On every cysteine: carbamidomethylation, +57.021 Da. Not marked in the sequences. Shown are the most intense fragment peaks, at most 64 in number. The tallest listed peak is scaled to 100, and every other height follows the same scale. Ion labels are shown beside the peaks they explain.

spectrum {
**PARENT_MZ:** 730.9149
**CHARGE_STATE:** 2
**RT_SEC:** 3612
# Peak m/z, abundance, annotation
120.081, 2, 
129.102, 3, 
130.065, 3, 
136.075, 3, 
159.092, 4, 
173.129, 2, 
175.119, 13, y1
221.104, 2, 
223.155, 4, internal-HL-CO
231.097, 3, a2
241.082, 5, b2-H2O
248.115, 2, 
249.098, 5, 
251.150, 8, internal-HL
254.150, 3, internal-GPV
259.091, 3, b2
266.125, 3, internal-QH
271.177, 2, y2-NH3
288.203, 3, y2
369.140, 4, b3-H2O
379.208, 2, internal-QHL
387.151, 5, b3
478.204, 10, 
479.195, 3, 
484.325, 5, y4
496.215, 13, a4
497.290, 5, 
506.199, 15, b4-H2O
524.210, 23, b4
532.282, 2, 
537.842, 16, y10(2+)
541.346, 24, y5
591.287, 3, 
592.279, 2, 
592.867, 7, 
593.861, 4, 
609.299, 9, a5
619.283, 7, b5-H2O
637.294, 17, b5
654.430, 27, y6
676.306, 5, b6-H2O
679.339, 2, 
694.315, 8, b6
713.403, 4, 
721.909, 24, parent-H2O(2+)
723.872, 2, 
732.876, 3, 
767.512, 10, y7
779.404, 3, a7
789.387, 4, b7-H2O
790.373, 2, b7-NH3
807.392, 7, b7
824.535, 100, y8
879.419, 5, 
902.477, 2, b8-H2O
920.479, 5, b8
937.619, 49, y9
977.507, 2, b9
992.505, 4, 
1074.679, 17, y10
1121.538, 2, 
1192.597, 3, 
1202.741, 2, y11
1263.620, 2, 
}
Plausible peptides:
1. EEQHLGILGPVLR (confidence 99%)
PTMs: none
Formula: C65H109N19O19
Monoisotopic mass: 1459.8147 Da
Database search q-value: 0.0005
Protein: Hephaestin (cp, A0A8C4EIT7)
Location: 448-460
Protein's organism: Dicentrarchus labrax
Observed mass: 1459.815 Da
Residues whose order the peaks leave open: P10-V11

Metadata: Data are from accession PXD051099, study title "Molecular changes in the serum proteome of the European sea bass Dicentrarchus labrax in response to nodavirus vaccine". The biological material was derived from Dicentrarchus labrax. The protein sample was treated with trypsin for digestion. The peptides were measured on Orbitrap Exploris 480.